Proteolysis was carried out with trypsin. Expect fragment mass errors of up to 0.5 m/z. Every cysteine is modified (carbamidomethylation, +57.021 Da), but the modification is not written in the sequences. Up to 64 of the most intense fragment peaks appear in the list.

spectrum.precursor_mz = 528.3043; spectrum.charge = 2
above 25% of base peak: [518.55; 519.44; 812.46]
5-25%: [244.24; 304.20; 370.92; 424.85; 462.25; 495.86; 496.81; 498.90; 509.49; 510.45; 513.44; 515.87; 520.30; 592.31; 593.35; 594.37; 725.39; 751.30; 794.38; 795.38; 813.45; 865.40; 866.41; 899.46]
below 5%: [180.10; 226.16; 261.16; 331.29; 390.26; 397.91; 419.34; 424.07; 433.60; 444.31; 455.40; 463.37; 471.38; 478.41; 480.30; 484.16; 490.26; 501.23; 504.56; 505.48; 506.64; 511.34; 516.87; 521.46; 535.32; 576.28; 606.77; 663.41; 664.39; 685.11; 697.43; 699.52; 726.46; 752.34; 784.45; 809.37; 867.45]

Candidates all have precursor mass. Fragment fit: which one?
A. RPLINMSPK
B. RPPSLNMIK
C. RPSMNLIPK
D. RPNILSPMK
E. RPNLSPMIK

A. Looking at matched b and y ions, we get 10 for A, 3 for B, 5 for C, 4 for D and 3 for E.

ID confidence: 99%
Peak identities: 244.24 (y2) | 331.29 (y3) | 444.31 (y4-H2O) | 480.30 (b4) | 519.44 (prec-H2O^2) | 697.43 (a6) | 725.39 (b6) | 726.46 (b6+i) | 794.38 (b7-H2O) | 812.46 (b7) | 813.45 (b7+i) | 899.46 (y8)